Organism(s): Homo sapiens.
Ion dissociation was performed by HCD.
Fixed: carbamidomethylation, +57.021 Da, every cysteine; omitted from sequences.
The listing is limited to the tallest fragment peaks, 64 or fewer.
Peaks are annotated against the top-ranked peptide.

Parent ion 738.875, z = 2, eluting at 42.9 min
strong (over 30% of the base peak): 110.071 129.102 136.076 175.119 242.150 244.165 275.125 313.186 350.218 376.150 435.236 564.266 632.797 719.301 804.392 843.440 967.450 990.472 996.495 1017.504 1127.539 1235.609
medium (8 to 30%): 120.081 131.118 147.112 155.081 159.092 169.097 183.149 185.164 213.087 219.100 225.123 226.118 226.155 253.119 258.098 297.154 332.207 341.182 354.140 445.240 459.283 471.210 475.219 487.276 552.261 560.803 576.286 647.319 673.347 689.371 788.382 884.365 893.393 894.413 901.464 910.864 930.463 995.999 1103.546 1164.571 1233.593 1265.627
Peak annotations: [(147.112, "y1 +K"), (244.165, "y2 +P"), (445.240, "y4 +SN"), (576.286, "y5 +M"), (689.371, "y6 +I"), (804.392, "y7 +D"), (990.472, "y8 +W"), (1127.539, "y9 +H"), (564.266, "y9++"), (632.797, "y10++ +H"), (350.218, "b3 +IVH"), (487.276, "b4 +H"), (788.382, "b6 +WD"), (901.464, "b7 +I"), (1233.593, "b10 +MSN"), (129.102, "y1-H2O"), (226.155, "y2-H2O"), (341.182, "y3-NH3"), (332.207, "b3-H2O"), (185.164, "a2"), (459.283, "a4"), (275.125, "internal HH"), (110.071, "imm. H"), (159.092, "imm. W")]
Interpretation: IVHHWDIMSNPK - confident, 99%
Mods: none
Taxon: Homo sapiens
Precursor neutral mass: 1475.735 Da
Residues whose order the peaks leave open: I1-V2, S9-N10